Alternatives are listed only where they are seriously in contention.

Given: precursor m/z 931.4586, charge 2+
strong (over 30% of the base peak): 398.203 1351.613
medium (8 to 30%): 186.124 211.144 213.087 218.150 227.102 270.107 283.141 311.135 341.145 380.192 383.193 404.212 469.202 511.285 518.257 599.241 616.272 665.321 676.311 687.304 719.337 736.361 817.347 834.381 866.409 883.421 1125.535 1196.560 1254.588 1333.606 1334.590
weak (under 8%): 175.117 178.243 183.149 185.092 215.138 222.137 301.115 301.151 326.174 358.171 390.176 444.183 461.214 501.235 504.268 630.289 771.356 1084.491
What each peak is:
y2 218.150
y4 404.212
y5 518.257
y6 665.321
y7 736.361
y8 883.421
y10 1125.535
y11 1254.588
y12 1351.613
y12(2+) 676.311
b2 211.144
b3 326.174
b4 383.193
b5 511.285
y5-NH3 501.235
y7-NH3 719.337
y8-NH3 866.409
y12-H2O 1333.606
y12-NH3 1334.590
a2 183.149
int(PD-CO) 185.092
int(GK) 186.124
int(PD) 213.087
int(PE) 227.102
int(PDG) 270.107
int(NGE) 301.115
int(DGK) 301.151
int(PEN) 341.145
int(NQF) 390.176
int(PDGK) 398.203
int(NQFA) 461.214
int(PENQ) 469.202
int(PENQF) 616.272
int(PENQFA) 687.304
Call: IPDGKPENQFAFNGEAK
How sure: near certain
Elemental formula: C83H124N22O27
Mass error: +1.1 ppm
Matched intensity: 79%
Bond coverage: 12 of 16
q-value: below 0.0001
Neutral mass: 1860.903 Da
Residues the ladder does not order: I1-P2, N8-Q9, G14-E15, A16-K17

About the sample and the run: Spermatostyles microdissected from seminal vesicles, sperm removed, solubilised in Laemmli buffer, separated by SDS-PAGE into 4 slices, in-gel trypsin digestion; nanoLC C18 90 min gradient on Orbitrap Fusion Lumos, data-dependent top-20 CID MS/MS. Sample conditions: organism: Cuerna striata; material: spermatostyles (pooled from several males); extract: SDS-PAGE gel slice, in-gel tryptic digest; fraction: gel slice 4. The proteins underwent trypsin digestion. The instrument was Orbitrap Fusion Lumos.